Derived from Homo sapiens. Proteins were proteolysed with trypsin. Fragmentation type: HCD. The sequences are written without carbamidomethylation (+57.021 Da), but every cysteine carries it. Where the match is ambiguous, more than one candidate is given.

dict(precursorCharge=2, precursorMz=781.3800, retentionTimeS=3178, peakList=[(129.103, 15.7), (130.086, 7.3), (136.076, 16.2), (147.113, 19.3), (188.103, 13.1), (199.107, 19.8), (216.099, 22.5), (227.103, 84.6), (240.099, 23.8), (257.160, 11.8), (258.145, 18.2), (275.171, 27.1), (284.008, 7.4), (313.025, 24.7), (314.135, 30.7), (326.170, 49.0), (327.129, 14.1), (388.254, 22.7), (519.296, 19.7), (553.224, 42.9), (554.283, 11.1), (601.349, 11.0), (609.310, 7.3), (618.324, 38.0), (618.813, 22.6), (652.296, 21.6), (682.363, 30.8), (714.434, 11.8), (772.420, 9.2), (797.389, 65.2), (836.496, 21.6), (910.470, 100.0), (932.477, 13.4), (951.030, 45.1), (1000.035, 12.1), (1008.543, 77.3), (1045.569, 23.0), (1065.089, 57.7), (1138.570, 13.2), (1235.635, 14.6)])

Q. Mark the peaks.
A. 129.103 -> y1-H2O+, 130.086 -> y1-NH3+, 136.076 -> Y immonium, 147.113 -> y1+, 188.103 -> int(QS-CO), 199.107 -> int(PE-CO), 216.099 -> int(QS), 227.103 -> int(PE), 240.099 -> b2+, 257.160 -> y2-H2O+, 258.145 -> y2-NH3+, 275.171 -> y2+, 314.135 -> int(SPE), 326.170 -> int(PEV), 327.129 -> b3+, 388.254 -> y3+, 519.296 -> y4+, 553.224 -> b5+, 554.283 -> int(PEVLD), 609.310 -> y10-H2O++, 618.324 -> y10++, 652.296 -> b6+, 682.363 -> y5+, 797.389 -> y6+, 910.470 -> y7+, 1138.570 -> y9+, 1235.635 -> y10+

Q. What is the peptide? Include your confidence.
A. [Gln->pyro-Glu]-QQSPEVLDYMLQK - 99%

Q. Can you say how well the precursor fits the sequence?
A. The computed m/z is 781.3820; the error is therefore -2.5 ppm.

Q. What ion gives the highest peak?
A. The peak at m/z 910.470 is the ion y7+, which here means the last 7 residues (LDYMLQK), charge 1+.